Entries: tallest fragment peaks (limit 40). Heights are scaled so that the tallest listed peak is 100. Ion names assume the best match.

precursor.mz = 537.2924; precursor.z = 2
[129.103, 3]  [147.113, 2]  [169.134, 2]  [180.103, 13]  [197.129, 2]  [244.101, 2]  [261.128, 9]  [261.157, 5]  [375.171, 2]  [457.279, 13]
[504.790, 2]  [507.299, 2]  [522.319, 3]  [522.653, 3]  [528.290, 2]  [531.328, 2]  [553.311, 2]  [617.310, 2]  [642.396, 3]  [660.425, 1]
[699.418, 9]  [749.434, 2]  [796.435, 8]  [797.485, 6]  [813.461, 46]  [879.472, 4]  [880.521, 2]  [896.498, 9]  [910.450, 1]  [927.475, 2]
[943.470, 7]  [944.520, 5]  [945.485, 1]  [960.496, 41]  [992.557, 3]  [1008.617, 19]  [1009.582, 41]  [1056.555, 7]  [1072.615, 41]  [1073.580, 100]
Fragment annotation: 147.11 = y1 +K, 261.16 = y2 +N, 457.28 = y4 +PV, 642.40 = y6 +GK, 699.42 = y7 +G, 813.46 = y8 +N, 960.50 = y9 +M[Oxidation], 261.13 = b2 +IM[Oxidation], 375.17 = b3 +N, 617.31 = b6 +GGK, 927.48 = b9 +PVN, 129.10 = y1-H2O, 796.44 = y8-NH3, 896.50 = y9-CH4SO, 943.47 = y9-NH3, 197.13 = b2-CH4SO, 553.31 = b6-CH4SO, 749.43 = b8-CH4SO, 910.45 = b9-NH3, 528.29 = parent-H2O++, 1073.58 = parent
Candidate: IM[Oxidation]NGGKPVNK (confident)
Modifications: oxidation on M2; Error: +0.3 ppm; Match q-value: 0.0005; Protein: Fibroblast growth factor 14 (FGF14, Q92915); Observed mass: 1072.570 Da

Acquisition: Sample species: Homo sapiens. Recorded for this sample: strain: ECN90 beta-cell line; material: pancreatic beta cells; treatment: interferon-alpha; fraction: odd HPLC fractions pool. The peptides under study were measured in the absence of a protease digestion step. The data come from Q Exactive HF.